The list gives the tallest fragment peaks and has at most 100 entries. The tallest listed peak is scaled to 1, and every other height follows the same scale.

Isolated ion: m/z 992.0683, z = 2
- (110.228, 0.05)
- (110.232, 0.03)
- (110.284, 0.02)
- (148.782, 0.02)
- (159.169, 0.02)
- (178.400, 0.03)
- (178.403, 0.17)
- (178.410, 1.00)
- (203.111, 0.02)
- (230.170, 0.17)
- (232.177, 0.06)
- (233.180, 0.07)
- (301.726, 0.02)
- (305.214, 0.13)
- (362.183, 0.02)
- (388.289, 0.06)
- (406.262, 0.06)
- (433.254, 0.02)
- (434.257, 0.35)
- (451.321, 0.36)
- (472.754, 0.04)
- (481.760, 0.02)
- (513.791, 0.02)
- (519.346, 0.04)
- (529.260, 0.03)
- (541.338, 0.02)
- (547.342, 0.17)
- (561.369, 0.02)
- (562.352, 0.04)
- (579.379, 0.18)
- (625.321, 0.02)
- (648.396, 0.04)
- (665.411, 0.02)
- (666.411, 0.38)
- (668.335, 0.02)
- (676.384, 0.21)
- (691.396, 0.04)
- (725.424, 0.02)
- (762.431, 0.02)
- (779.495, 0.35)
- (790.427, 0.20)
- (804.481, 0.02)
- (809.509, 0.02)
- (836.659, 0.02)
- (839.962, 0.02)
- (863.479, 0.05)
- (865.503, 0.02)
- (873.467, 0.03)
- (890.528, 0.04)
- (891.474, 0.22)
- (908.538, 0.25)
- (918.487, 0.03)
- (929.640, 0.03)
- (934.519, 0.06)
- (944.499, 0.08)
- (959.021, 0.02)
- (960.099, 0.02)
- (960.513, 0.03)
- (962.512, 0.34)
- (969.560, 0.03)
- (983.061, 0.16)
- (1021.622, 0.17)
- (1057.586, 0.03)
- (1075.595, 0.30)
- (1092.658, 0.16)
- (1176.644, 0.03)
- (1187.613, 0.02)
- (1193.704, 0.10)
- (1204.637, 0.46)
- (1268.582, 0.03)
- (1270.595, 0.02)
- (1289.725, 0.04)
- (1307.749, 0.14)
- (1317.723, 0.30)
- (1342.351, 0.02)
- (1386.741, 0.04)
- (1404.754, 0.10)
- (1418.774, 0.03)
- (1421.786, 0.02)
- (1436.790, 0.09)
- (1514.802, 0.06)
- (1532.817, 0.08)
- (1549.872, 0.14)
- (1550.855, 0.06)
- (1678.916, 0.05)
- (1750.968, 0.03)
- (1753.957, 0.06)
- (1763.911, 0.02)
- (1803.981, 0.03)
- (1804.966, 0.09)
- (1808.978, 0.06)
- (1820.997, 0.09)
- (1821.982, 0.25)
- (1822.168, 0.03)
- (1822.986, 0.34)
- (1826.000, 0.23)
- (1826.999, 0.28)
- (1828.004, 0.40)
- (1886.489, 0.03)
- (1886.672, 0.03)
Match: (tmtpro)-ELENTALELSQK(tmtpro)
Conf.: firm, 99%
Other candidates: none in contention
PTMs: a TMTpro tag on the N-terminus and a TMTpro tag on K12
Elemental formula: C74[13C]14H149N17[15N]4O29
Theoretical neutral mass: 1982.1181 Da
Precursor mass error: +2.0 ppm
Explained intensity: 58%
Bond coverage: 11 of 11
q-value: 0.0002
Neutral mass: 1982.122 Da
Marked peaks:
305.21  whole tag
406.26  a1
434.26  b1
451.32  y1
519.35  a2
547.34  b2
561.37  y2-18
562.35  y2-17
579.38  y2
648.40  y3-18
666.41  y3
676.38  b3
762.43  a4
779.50  y4
790.43  b4
863.48  a5
873.47  b5-18
890.53  y5-18
891.47  b5
908.54  y5
934.52  a6
944.50  b6-18
962.51  b6
983.06  precursor-18(2+)
1021.62  y6
1057.59  b7-18
1075.60  b7
1092.66  y7
1176.64  a8
1187.61  b8-17
1193.70  y8
1204.64  b8
1289.73  a9
1307.75  y9
1317.72  b9
1386.74  b10-18
1404.75  b10
1418.77  y10-18
1436.79  y10
1514.80  b11-18
1532.82  b11
1549.87  y11

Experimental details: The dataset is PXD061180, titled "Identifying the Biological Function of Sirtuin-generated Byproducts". The sample was prepared from Homo sapiens. Conditions of this sample: strain: HCT116; material: cell lysate; extract: soluble fraction after 48-58 °C heat gradient; multiplexed treatments: water control, O-acetyl-ADP-ribose, ADP-ribose, nicotinamide, NAD, AMP (1 mM each). Proteolysis: trypsin. Data were collected with HCD fragmentation on Orbitrap Fusion Lumos.